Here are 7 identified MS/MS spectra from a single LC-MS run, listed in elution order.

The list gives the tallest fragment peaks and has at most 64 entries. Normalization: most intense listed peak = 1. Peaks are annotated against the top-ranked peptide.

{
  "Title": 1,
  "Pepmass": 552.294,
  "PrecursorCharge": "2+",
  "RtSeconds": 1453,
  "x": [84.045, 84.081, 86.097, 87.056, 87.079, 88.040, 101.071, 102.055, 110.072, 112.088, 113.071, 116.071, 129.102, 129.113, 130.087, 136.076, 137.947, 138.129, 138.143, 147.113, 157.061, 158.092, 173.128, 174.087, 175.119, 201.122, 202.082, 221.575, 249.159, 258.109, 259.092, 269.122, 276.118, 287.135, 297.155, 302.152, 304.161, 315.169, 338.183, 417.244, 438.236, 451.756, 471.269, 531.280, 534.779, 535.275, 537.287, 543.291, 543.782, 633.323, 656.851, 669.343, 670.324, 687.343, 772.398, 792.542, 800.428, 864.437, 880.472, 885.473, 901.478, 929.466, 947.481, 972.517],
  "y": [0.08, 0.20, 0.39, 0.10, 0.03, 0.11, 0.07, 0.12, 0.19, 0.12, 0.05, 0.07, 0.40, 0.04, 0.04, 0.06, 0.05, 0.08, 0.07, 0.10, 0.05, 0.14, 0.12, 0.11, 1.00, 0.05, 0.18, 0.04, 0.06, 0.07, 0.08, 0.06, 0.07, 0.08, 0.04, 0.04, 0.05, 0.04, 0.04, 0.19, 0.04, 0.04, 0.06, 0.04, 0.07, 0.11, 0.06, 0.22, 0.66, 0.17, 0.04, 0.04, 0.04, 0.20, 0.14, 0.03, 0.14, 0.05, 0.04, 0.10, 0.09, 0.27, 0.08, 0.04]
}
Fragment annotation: 175.119 y1, 543.782 precursor-NH3++, 86.097 immonium L/I, 929.466 b8, 543.291 precursor-H2O++, 687.343 b6, 417.244 y3, 202.082 b2, 633.323 y5, 800.428 b7, 772.398 y6-NH3, 158.092 y1-NH3, 102.055 immonium E, 112.088 immonium R-NH3, 173.128 internal-SL-CO, 174.087 a2, 885.473 y7-NH3, 87.056 a1, 901.478 a8, 287.135 y2-NH3, 84.045 immonium E-H2O, 471.269 b4, 201.122 internal-SL, 304.161 y2, 315.169 b3, 451.756 y7++, 972.517 y8-NH3, 670.324 b6-NH3, 297.155 b3-H2O, 129.113 immonium R
Best hit: NSLRSEIER 99%
Molecular formula: C44H78N16O17
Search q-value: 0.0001
Protein: Desmoplakin (DSP, P15924)
Residues: 1893-1901
Observed mass: 1102.573 Da

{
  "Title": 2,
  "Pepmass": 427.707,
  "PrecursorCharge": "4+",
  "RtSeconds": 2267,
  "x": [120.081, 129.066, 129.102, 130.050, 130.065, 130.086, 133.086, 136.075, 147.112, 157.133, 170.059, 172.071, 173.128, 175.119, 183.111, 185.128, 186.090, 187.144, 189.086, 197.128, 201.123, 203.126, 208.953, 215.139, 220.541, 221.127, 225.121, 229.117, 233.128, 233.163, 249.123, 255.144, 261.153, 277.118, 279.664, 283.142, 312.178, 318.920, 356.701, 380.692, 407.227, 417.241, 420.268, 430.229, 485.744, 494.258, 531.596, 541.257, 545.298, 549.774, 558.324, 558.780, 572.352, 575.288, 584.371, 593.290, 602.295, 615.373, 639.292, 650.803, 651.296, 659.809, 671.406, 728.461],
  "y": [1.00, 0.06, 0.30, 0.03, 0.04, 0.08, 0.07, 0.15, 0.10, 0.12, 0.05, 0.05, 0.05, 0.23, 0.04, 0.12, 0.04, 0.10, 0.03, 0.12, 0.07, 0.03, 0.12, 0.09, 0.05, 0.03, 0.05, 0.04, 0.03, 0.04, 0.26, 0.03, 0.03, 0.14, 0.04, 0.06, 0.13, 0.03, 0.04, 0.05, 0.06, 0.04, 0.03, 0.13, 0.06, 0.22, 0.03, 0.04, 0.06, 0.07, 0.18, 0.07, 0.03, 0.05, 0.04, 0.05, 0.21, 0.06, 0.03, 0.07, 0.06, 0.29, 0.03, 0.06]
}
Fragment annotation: 120.081 immonium F, 659.809 y10++, 249.123 a2, 175.119 y1, 494.258 y7++, 602.295 y9++, 136.075 immonium Y, 277.118 b2, 312.178 y2, 430.229 y6++, 650.803 y10-H2O++, 558.780 y8++, 201.123 internal-LD-CO, 549.774 y8-H2O++, 485.744 y7-NH3++, 651.296 y10-NH3++, 380.692 y5++, 593.290 y9-H2O++, 229.117 internal-LD
Best hit: FELDSEQVRYEHR 99%
Molecular formula: C74H110N22O25
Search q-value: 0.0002
Protein: N-alpha-acetyltransferase 35, NatC auxiliary subunit (NAA35, Q5VZE5)
Residues: 607-619
Observed mass: 1706.799 Da

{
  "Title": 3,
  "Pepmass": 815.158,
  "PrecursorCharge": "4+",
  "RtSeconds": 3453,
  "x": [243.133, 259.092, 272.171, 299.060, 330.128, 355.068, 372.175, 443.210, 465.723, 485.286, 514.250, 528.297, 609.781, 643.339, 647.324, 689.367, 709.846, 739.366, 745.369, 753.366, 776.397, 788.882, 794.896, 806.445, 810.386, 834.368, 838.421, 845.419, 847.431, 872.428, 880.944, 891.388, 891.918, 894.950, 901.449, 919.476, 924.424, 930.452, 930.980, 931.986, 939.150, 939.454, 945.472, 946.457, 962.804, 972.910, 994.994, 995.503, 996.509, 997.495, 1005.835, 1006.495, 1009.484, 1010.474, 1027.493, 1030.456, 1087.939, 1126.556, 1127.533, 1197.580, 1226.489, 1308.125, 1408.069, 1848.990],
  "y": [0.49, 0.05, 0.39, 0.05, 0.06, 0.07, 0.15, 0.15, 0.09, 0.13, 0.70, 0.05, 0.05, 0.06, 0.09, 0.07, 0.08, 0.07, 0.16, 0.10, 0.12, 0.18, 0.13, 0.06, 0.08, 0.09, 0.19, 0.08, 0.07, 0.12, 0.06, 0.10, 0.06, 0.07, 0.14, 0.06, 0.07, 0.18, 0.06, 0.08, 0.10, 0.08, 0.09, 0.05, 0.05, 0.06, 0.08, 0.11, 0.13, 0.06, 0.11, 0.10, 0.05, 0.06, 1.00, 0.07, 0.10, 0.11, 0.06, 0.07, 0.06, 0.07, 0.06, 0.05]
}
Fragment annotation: 1027.493 y9, 514.250 y9++, 243.133 b2, 930.452 y8, 372.175 b3, 443.210 b4, 901.449 y25+++, 872.428 y24+++, 1126.556 y10, 1005.835 y28+++, 939.150 y26+++, 465.723 y8++, 1197.580 y11, 643.339 b6, 330.128 internal-EEA, 1010.474 y9-NH3, 962.804 y27+++, 259.092 internal-EE, 1009.484 y9-H2O
Best hit: LEEALSPEVLELRNESGGHAVPPGSETHFR 90%
Molecular formula: C141H221N41O48
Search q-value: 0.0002
Protein: BolA-like protein 1 (BOLA1, Q9Y3E2)
Residues: 40-69
Observed mass: 3256.603 Da

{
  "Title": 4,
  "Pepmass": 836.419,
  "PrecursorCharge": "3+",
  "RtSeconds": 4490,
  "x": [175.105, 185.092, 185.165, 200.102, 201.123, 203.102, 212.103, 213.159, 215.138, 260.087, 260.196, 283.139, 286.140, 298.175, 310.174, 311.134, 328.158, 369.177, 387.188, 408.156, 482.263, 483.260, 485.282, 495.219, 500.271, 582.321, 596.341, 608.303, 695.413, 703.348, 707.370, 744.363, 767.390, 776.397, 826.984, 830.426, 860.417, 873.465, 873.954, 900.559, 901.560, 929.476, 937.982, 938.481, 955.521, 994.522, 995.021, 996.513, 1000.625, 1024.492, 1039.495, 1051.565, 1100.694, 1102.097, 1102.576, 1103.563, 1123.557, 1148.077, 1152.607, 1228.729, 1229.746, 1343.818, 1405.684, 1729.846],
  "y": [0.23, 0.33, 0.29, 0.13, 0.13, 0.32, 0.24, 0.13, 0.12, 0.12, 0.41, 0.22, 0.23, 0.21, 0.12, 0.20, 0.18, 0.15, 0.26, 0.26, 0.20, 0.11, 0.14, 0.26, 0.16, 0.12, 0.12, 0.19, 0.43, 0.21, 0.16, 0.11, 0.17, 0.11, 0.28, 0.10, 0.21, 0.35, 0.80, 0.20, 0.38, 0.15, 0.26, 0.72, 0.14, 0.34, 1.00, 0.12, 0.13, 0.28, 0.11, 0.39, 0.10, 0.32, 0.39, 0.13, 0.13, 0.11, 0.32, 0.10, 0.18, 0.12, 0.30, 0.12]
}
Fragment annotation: 695.413 b7, 1405.684 y13, 1024.492 y9, 387.188 internal-SEAV, 408.156 internal-PYM(+15.99), 283.139 internal-PQG, 703.348 y13++, 767.390 y7, 955.521 b9, 1123.557 y10, 596.341 b6, 582.321 internal-PQGSLV, 310.174 y2, 483.260 b5
Best hit: LPQGSLVPYM(+15.99)PNAVEQASEAVYK 90%
Molecular formula: C112H175N27O36S
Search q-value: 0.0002
Protein: FAD synthase (FLAD1, Q8NFF5)
Residues: 346-368
Observed mass: 2506.235 Da

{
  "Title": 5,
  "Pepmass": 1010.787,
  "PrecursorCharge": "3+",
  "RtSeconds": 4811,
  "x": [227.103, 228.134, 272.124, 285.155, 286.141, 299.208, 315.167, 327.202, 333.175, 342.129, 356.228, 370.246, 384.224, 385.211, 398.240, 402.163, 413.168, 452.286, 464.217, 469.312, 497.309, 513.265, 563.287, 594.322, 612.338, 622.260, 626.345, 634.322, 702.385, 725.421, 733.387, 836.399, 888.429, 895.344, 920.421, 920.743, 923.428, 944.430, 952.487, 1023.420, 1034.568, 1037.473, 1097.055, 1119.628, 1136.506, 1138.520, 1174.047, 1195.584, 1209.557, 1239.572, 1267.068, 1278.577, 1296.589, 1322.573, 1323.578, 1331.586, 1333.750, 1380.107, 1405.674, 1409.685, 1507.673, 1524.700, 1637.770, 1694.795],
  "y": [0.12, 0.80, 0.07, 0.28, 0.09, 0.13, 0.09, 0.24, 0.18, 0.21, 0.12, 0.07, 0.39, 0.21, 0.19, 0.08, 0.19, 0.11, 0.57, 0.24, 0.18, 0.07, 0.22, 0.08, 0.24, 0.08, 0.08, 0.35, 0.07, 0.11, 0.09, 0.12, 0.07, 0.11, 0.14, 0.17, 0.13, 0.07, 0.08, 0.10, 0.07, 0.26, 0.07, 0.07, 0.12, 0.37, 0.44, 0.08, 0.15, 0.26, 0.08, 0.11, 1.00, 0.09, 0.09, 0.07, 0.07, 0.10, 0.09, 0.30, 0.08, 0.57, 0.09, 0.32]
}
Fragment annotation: 1174.047 y21++, 1138.520 b21-H2O++, 1239.572 b23-H2O++, 1209.557 y22++, 1136.506 y11, 895.344 y9, 1023.420 y10, 1380.107 y25++, 1323.578 y12 isotope, 1322.573 y12, 1267.068 y23++, 622.260 y6, 272.124 b3, 1331.586 y24++
Best hit: AEAPEDAPGVQELYTHWLQGTDSECAGR 90%
Molecular formula: C129H192N36O47S
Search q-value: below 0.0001
Protein: Cytosolic iron-sulfur assembly component 3 (CIAO3, Q9H6Q4)
Residues: 429-456
Observed mass: 3029.339 Da
Probable second peptide in the scan: GAVVGIDLGTTNSCVAVMEGK [z=2] - 228.134 b3, 327.202 b4, 333.175 y3, 384.224 b5, 464.217 y4, 497.309 b6, 563.287 y5, 612.338 b7, 634.322 y6, 725.421 b8, 733.387 y7, 836.399 y8, 923.428 y9, 1037.473 y10, 1296.589 y13, 1524.700 y15, 1694.795 y17

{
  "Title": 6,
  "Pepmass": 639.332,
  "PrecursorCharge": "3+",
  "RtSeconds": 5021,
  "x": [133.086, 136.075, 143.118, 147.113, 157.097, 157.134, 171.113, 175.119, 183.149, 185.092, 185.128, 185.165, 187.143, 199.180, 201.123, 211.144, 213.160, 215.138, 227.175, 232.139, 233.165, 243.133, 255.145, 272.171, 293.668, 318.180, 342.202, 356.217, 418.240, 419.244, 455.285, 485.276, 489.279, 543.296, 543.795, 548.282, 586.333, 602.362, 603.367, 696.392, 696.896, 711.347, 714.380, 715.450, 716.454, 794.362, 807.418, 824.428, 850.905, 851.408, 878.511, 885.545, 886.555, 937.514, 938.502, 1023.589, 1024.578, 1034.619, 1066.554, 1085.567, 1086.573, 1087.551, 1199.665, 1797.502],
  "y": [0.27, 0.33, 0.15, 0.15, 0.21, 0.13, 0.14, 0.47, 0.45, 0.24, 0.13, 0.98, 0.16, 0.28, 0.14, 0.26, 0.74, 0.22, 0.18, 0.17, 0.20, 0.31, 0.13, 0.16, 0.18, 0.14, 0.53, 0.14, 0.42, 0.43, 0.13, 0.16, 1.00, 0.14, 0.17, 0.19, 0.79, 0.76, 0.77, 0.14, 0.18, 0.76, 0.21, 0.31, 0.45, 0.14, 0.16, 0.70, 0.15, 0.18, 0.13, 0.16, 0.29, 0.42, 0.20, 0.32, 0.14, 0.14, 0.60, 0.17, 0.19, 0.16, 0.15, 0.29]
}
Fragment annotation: 586.333 y6, 175.119 y1, 1086.573 y10, 293.668 y6++, 232.139 y2, 543.795 y10++, 807.418 b16++, 1199.665 y11
Best hit: (+42.01)-MAAASGSVLQRCIVSPAGR 90%
Molecular formula: C79H138N26O25S2
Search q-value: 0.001
Protein: Lysophospholipase-like protein 1 (LYPLAL1, Q5VWZ2)
Residues: 1-19
Observed mass: 1914.974 Da
Probable second peptide in the scan: VLEILYEFPR [z=2] - 213.160 b2, 272.171 y2, 342.202 b3, 455.285 b4, 548.282 y4, 711.347 y5, 824.428 y6, 937.514 y7, 1066.554 y8

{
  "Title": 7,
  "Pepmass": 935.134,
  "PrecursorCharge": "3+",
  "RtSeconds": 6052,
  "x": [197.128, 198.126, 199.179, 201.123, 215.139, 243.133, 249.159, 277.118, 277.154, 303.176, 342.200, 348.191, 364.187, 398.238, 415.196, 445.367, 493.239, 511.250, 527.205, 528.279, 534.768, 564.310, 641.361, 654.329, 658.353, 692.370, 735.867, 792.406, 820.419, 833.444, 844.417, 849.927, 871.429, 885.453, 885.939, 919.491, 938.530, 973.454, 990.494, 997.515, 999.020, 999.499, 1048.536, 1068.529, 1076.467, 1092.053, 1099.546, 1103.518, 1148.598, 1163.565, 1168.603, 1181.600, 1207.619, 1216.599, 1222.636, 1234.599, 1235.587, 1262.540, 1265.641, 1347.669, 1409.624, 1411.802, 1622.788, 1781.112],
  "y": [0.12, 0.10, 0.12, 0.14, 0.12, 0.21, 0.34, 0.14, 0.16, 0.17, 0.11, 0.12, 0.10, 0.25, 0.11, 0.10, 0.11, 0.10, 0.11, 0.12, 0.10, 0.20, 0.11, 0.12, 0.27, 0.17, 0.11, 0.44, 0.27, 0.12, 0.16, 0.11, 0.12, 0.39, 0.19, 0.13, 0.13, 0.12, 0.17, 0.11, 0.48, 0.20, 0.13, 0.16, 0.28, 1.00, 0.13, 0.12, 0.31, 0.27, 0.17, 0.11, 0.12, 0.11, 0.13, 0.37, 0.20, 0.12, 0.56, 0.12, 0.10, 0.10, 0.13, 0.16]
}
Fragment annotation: 1234.599 y10, 1163.565 y9, 820.419 y6, 243.133 y2-H2O, 564.310 y4, 692.370 y5, 1068.529 b12, 1622.788 y14, 1048.536 y8, 919.491 y7, 1347.669 y11, 1216.599 y10-H2O, 1181.600 b13
Best hit: NAPSPAATSSIAISGMIADEVQQRFEL 90%
Molecular formula: C120H195N33O42S
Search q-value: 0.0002
Protein: L-2-hydroxyglutarate dehydrogenase, mitochondrial (L2HGDH, Q9H9P8)
Residues: 437-463
Observed mass: 2802.380 Da
Probable second peptide in the scan: EVWLLETPQADDFWCEGEPYPGPK [z=3] - 398.238 y4, 415.196 b3, 528.279 b4, 641.361 b5, 658.353 y6, 844.417 y8, 973.454 y9, 1076.467 y10, 1262.540 y11

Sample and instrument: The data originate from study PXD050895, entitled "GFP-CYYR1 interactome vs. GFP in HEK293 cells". Species: Homo sapiens. Sample conditions: strain: HEK293; material: cell lysate; extract: GFP-Trap affinity pull-down. Enzyme: trypsin. Note that the data were acquired on Q Exactive HF-X with HCD fragmentation.